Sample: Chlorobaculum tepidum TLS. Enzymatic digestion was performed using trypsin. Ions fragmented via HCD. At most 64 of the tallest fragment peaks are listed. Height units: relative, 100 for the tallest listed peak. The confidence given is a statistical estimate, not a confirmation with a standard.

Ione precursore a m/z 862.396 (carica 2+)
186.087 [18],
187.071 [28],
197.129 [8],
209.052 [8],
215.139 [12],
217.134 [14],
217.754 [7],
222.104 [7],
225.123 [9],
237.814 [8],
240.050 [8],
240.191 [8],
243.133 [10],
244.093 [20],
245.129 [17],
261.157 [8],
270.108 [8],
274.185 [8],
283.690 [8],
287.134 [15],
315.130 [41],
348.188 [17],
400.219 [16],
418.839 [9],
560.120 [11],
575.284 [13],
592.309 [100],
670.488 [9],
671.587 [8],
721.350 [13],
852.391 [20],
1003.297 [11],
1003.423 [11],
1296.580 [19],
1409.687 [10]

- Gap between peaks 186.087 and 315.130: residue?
  It works out to 129.043, which fits glutamate (E) (residue mass 129.043).

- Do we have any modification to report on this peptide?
  No, nothing to report.

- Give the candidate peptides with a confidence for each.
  {"AGGEIEDSIMEPFSNK": "almost certain, 99%"}

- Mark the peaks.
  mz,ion
186.087,b3
187.071,int GE
215.139,int EI-CO
217.134,int PF-CO
225.123,int EI-H2O
243.133,int EI
244.093,int GGE
245.129,int PF
261.157,y2
287.134,a4
315.130,b4
348.188,y3
575.284,y5-NH3
592.309,y5
721.350,y6
852.391,y7
1296.580,y11

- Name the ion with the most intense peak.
  Peak at m/z 592.309, assigned y5: the last 5 residues (PFSNK), charge 1+.

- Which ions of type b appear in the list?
  b3 and b4.